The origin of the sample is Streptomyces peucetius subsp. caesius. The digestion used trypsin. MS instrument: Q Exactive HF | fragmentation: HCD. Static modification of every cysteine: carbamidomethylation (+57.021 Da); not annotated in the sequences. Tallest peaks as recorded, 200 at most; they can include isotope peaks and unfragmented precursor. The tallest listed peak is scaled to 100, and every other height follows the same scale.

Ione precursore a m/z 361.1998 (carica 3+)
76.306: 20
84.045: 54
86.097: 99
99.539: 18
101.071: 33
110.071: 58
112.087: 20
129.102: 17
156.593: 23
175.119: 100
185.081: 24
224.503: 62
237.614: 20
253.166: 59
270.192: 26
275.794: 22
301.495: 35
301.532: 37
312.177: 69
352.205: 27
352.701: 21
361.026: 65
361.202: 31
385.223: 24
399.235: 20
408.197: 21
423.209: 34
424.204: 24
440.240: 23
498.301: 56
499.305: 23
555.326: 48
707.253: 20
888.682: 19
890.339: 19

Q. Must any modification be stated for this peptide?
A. Modifications to report: none.

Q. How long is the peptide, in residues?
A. 9 residues long.

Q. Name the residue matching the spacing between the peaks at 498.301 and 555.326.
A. The separation is 57.025, consistent with glycine (G) at residue mass 57.021.

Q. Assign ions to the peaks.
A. 175.12 y1 +R, 312.18 y2 +H, 156.59 y2^2, 440.24 y3 +Q, 270.19 b2 +IR, 498.30 b4 +LD, 555.33 b5 +G, 423.21 y3-NH3, 253.17 b2-NH3, 361.20 precursor^3, 385.22 int. RLD, 84.05 imm Q-NH3, 86.10 imm L/I, 101.07 imm Q, 110.07 imm H, 112.09 imm R-NH3, 499.31 b4 iso1

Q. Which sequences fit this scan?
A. IRLDGSQHR - high

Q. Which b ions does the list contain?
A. b2, b4 and b5.